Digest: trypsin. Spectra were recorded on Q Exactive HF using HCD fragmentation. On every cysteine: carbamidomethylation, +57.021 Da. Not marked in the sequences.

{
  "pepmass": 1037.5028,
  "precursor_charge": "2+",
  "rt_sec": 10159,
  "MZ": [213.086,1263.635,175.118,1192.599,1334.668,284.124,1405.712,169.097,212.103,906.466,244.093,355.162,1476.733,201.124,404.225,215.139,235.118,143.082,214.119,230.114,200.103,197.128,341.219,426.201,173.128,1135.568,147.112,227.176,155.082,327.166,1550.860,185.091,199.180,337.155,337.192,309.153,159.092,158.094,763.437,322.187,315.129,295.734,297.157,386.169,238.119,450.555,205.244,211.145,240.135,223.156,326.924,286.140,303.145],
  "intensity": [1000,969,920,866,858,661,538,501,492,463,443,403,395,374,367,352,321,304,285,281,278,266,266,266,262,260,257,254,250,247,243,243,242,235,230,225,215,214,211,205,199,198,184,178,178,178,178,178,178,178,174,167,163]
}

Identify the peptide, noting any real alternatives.
AAGADPDAAAAGGATPLYEAASR
Probability: 99%

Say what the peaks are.
b2 143.082, y1-NH3 158.094, y1 175.118, b3 200.103, GAT-H2O internal 212.103, AAA internal 214.119, GAT internal 230.114, GAD internal 244.093, ADP internal 284.124, AGAD internal 315.129, GATP internal 327.166, PDAA internal 355.162, b5 386.169, y4 404.225, PDAAA internal 426.201, y8 906.466, y11 1135.568, y12 1192.599, y13 1263.635, y14 1334.668, y15 1405.712, y16 1476.733

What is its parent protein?
Uncharacterized protein (CHLRE_11g482001v5, A0A2K3D8S7), residues 767 to 789.